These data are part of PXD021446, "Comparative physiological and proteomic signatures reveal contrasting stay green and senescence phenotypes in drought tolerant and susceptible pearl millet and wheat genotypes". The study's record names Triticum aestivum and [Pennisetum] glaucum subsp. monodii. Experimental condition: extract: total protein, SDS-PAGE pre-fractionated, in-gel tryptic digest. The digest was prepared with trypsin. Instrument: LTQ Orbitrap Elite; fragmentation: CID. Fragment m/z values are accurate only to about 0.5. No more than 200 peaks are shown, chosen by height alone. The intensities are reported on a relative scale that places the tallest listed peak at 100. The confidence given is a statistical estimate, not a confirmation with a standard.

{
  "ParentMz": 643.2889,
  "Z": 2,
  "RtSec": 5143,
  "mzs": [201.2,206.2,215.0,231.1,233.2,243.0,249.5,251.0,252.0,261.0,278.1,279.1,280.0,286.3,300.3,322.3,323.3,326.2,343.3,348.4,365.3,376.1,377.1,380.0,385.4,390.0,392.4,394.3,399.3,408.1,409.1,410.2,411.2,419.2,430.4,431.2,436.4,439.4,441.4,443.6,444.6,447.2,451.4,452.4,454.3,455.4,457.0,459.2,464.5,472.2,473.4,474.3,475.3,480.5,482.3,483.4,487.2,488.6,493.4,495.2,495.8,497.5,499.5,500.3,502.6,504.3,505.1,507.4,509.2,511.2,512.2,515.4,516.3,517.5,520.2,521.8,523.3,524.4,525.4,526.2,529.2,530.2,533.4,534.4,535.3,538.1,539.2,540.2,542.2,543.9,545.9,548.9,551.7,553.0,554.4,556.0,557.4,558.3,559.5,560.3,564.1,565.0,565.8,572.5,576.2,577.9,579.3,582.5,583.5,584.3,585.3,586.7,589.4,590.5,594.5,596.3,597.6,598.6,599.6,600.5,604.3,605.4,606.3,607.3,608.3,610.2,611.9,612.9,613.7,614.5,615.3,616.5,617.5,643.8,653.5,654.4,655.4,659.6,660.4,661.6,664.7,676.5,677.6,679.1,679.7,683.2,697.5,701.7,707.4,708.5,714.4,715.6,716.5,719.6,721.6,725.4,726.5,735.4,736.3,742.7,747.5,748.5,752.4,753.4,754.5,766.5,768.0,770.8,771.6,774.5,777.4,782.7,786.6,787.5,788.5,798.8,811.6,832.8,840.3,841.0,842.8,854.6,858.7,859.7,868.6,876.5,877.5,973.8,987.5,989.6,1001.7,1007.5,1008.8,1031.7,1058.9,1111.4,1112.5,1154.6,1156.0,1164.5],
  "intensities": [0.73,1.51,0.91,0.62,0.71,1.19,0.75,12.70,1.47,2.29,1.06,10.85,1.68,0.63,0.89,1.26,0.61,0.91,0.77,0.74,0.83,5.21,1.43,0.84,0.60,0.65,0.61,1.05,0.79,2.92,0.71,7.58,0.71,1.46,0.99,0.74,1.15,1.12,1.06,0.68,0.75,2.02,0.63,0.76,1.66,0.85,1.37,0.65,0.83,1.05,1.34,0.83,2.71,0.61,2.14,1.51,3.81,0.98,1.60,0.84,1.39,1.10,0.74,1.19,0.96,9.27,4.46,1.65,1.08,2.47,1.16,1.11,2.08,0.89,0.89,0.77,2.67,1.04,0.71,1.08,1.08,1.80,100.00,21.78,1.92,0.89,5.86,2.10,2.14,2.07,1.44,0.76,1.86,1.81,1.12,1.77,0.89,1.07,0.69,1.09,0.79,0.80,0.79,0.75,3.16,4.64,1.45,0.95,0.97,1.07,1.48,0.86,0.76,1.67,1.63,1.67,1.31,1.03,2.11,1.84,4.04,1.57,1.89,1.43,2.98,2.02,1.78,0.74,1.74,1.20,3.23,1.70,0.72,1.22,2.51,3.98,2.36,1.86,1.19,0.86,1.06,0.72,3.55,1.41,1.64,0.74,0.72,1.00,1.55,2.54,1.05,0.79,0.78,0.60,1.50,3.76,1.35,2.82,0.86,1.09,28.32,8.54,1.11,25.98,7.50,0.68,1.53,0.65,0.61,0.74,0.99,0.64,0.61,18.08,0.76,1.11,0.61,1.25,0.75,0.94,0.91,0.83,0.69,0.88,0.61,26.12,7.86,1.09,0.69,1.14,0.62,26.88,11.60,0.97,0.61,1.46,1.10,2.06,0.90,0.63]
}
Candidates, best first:
1. MFMEDVPNFR, 99%
Modified residues: none
Cleavages seen: 6 of 9
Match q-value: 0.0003
Assignments: 533.4 -> y4, 747.5 -> y6, 876.5 -> y7, 1007.5 -> y8, 504.3 -> y8^2, 1154.6 -> y9, 577.9 -> y9^2, 279.1 -> b2, 410.2 -> b3, 539.2 -> b4, 654.4 -> b5, 753.4 -> b6, 516.3 -> y4-NH3, 615.3 -> y5-NH3, 735.4 -> b6-H2O, 511.2 -> a4, 725.4 -> a6, 411.2 -> b3 M+1, 517.5 -> y4-NH3 M+1, 534.4 -> y4 M+1, 540.2 -> b4 M+1, 616.5 -> y5-NH3 M+1, 736.3 -> b6-H2O M+1, 748.5 -> y6 M+1, 754.5 -> b6 M+1, 877.5 -> y7 M+1